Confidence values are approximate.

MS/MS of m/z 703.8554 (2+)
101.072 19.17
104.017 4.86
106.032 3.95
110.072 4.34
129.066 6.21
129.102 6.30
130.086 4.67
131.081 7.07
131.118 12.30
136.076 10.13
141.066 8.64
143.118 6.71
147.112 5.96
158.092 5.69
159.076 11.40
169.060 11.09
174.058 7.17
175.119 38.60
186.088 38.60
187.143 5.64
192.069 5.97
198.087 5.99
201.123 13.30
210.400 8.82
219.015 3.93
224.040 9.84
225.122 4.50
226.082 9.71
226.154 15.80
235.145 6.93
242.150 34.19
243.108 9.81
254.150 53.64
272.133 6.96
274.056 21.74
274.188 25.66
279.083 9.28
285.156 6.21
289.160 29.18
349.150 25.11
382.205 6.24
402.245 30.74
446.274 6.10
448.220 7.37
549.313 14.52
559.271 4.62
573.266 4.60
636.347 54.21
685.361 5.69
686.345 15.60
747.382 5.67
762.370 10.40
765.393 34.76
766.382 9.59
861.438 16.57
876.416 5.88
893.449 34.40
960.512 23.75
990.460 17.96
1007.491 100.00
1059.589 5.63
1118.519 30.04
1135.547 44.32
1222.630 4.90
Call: GTIQNQESFLNR 0.99
Formula: C59H95N19O21
Mass error: +0.9 ppm
Matched intensity: 60%
Bonds covered: 10 of 11
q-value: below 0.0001
Species: Bacillus subtilis
Measured neutral mass: 1405.696 Da
Explained peaks:
- immonium Q, 101.072
- a2, 131.081
- b2-H2O, 141.066
- y1-NH3, 158.092
- b2, 159.076
- y1, 175.119
- int IQ, 242.150
- int QN, 243.108
- b3-H2O, 254.150
- y2-NH3, 272.133
- y2, 289.160
- b4-H2O, 382.205
- y3, 402.245
- y4, 549.313
- y9-H2O++, 559.271
- y5, 636.347
- y6-H2O, 747.382
- y6, 765.393
- y7-NH3, 876.416
- y7, 893.449
- y8-NH3, 990.460
- y8, 1007.491
- y9-NH3, 1118.519
- y9, 1135.547

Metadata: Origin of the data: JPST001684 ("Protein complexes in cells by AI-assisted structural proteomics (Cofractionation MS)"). The sample was sourced from Bacillus subtilis subsp. subtilis str. 168. Sample details: strain: 168. Proteins were proteolysed with trypsin. Instrument for these spectra: Q Exactive.